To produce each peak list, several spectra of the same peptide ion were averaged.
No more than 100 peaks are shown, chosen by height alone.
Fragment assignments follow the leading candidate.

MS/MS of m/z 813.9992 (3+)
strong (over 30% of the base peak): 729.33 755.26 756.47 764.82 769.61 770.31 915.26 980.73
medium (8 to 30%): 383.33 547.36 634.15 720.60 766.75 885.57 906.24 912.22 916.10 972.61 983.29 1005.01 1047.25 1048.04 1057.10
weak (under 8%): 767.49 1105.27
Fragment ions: b14++ = 729.33 | y19-H3PO4++ = 980.73 | y18-H3PO4++ = 915.26 | y15-H3PO4++ = 770.31 | b19++ or y9 = 983.29 | y17++ = 906.24 | y9-H3PO4 = 885.57 | b14-H2O++ = 720.60 | y5 = 547.36 | b4 = 383.33 | b21++ = 1105.27
Top hit: GTSHMDSSSNQTSHGVIS[+79.9663]ADEGR (moderate, 65%); GTSHMDSSSNQTS[+79.9663]HGVISADEGR (very low, 5%); GTSHMDSSS[+79.9663]NQTSHGVISADEGR (very low, 5%)
Positional isomers that this scan does not fully resolve.

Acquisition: The biological source of the sample is Plasmodium falciparum. Fragmentation: CID. MS2 resolution: low (0.5 m/z tolerance).